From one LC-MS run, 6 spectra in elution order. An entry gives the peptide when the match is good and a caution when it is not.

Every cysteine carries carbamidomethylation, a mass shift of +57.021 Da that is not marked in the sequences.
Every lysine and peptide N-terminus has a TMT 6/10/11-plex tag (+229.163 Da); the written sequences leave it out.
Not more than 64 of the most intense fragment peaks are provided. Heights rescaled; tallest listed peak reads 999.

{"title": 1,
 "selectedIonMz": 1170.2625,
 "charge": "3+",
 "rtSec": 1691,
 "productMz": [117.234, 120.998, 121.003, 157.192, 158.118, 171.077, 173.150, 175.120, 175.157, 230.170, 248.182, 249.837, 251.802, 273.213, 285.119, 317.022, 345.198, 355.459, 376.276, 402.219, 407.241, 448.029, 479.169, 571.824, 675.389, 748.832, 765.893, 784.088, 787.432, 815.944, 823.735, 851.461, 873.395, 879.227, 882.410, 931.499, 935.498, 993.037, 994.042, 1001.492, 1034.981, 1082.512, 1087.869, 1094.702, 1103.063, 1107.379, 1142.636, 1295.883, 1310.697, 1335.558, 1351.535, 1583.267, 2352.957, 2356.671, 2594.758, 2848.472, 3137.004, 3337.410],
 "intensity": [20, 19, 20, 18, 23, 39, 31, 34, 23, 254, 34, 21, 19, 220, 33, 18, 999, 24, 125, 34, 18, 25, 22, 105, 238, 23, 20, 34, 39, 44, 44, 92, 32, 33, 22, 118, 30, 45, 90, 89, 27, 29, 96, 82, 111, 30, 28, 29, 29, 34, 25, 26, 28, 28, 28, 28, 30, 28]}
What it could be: unknown
Precursor neutral mass: 3507.766 Da

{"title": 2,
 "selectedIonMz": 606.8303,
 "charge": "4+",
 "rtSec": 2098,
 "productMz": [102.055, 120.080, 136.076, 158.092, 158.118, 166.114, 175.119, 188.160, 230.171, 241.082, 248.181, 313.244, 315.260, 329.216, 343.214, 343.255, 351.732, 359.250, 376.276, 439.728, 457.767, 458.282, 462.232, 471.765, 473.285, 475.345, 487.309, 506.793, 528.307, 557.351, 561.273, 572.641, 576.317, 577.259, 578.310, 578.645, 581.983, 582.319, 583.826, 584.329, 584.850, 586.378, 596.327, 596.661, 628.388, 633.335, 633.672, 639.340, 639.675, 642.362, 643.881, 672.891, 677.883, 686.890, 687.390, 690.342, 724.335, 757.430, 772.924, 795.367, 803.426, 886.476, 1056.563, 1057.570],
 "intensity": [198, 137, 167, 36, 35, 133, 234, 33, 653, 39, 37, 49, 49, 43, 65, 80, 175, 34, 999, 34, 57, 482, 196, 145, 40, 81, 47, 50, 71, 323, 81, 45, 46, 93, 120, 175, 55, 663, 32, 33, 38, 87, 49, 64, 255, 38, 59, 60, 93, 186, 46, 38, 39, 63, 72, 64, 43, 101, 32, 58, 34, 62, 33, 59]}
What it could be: unknown
Precursor neutral mass: 2423.292 Da

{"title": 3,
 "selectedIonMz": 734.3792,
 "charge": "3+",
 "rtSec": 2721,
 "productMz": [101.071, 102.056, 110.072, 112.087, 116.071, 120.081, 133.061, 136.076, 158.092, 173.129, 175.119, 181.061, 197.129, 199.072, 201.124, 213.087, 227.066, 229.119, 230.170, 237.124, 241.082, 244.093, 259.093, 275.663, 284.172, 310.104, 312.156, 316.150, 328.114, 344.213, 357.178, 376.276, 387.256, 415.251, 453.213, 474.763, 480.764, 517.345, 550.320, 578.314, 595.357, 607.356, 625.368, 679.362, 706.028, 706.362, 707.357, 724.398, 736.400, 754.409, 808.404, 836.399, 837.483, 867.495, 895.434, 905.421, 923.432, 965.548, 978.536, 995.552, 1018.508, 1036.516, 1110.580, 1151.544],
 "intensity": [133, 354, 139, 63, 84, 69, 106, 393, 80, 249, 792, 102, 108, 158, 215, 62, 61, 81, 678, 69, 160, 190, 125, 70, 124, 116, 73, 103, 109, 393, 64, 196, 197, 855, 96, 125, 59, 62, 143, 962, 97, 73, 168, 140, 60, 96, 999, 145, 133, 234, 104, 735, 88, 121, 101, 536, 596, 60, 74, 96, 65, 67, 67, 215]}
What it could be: none found
Precursor neutral mass: 2200.116 Da

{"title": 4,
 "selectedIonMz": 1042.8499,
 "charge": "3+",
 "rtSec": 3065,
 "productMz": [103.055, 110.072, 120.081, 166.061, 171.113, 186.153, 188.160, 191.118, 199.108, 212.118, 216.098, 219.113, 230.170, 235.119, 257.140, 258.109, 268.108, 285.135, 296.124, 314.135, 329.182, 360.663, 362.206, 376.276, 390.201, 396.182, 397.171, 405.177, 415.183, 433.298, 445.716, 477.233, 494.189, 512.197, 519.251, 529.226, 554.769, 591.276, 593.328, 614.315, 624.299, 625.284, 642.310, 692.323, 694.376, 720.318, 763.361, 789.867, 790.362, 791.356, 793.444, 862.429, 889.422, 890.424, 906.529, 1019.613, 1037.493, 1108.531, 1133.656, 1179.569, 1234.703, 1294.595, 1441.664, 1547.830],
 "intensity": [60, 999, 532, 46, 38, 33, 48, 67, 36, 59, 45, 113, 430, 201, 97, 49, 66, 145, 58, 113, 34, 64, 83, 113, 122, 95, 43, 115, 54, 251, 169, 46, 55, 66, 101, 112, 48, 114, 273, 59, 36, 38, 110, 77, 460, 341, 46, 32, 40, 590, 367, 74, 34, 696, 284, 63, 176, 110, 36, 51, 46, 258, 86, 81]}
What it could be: unassigned
Precursor neutral mass: 3125.528 Da

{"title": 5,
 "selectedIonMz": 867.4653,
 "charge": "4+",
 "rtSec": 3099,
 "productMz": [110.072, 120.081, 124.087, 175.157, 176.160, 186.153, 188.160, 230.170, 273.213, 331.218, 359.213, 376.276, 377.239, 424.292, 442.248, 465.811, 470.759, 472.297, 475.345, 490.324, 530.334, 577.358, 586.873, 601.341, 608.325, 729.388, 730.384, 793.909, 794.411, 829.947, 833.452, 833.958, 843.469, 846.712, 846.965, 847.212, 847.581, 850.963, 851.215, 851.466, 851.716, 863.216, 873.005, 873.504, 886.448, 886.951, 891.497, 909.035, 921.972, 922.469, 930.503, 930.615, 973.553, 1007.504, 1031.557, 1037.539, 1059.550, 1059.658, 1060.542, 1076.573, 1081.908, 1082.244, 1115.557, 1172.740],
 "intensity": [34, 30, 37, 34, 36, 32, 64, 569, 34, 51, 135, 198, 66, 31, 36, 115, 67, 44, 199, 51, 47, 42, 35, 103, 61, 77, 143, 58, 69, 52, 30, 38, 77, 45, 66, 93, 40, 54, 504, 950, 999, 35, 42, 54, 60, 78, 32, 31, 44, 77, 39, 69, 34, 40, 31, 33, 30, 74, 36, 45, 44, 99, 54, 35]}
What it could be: no reliable match
Precursor neutral mass: 3465.832 Da

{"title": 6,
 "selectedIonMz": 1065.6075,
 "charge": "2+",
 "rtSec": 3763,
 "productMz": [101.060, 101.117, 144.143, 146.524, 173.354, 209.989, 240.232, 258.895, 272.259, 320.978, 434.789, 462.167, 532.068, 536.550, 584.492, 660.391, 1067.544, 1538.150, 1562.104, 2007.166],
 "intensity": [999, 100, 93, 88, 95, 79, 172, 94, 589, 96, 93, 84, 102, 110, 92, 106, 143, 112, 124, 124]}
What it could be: no peptide assigned
Precursor neutral mass: 2129.200 Da

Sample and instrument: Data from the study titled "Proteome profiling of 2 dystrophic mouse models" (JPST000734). Species: Mus musculus. Sample conditions: strain: C57BL/6 background; material: tibialis anterior muscle; health: mixed: healthy and Duchenne muscular dystrophy models; time: 16 weeks of age; multiplexed genotypes: wild type, mdx, mdx52 (3 mice each); fraction: IEF fraction 44. Proteolysis: trypsin. MS2 spectra: HCD, acquired on Q Exactive.